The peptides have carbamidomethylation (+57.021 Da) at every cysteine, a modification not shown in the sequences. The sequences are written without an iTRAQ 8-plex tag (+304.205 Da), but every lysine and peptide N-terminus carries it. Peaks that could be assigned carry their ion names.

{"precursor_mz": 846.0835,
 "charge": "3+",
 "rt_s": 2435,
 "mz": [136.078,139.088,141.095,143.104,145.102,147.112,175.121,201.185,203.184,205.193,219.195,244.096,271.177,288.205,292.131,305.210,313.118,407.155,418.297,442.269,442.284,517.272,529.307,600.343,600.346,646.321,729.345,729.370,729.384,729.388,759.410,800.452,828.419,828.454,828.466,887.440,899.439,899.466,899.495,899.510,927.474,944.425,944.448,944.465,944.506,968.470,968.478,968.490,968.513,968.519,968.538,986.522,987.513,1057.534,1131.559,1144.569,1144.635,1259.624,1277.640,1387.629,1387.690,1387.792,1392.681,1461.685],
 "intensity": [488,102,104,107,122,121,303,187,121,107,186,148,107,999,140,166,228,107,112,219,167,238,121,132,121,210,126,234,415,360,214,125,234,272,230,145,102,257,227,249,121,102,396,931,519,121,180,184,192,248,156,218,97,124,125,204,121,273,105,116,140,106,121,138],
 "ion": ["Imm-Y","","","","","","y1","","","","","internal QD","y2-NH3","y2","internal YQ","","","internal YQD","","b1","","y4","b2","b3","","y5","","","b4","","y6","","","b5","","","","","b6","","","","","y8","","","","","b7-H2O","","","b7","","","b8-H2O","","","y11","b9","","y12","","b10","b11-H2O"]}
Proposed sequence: HSAEVASYQDSIGQLENDLR (0.99)
PTMs: only the fixed ones
Bonds covered: 16 of 19
Protein: IF rod domain-containing protein (INA, A0ABI7W069)
Location: 346-365
Taxon: Felis catus
Neutral mass: 2535.229 Da
Order not fixed by the main ion series: S11-I12, G13-Q14, N17-D18

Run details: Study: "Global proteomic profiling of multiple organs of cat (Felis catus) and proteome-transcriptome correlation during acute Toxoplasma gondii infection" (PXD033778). Sample source (organism): Felis catus. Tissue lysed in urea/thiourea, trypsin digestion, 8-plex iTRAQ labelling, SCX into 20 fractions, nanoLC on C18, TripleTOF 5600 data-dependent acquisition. The sample: time: 7 days post-infection. Digested with trypsin. These spectra were measured on TripleTOF 5600.